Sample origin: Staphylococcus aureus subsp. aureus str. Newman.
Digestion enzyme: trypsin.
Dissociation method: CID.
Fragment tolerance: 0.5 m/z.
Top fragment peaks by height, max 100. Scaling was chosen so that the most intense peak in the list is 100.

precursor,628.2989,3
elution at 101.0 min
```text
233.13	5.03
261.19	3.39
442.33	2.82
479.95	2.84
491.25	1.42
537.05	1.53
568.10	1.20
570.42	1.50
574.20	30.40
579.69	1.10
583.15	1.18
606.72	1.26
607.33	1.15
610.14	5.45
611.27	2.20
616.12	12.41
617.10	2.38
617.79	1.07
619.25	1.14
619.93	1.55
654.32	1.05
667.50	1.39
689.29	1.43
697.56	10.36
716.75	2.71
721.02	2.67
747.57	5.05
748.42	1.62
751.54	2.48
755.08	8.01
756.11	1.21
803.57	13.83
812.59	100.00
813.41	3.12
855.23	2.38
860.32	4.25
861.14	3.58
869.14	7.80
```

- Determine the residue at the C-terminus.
  Arginine (R)

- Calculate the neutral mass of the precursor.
  (m/z − 1.00728) × 3 = 1881.875 Da.

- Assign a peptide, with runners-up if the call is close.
  1) YPEC(+57.02)DFISWDKPIGR: very high

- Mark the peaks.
    233.13 a2
  261.19 b2
  442.33 y4
  479.95 y8++
  574.20 y14+++
  610.14 y10++
  747.57 y12++
  855.23 b14++
  860.32 y14++

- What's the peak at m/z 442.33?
  The signal at m/z 442.33 corresponds to y4, namely the last 4 residues (PIGR), charge 1+.

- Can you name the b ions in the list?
  b2 and b14.

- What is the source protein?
  DNA topoisomerase 1 (topA, Q06AK7), residues 642 to 656; the same sequence is also encoded elsewhere (other genes: 2).

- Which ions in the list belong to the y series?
  y4, y8, y10, y12 and y14.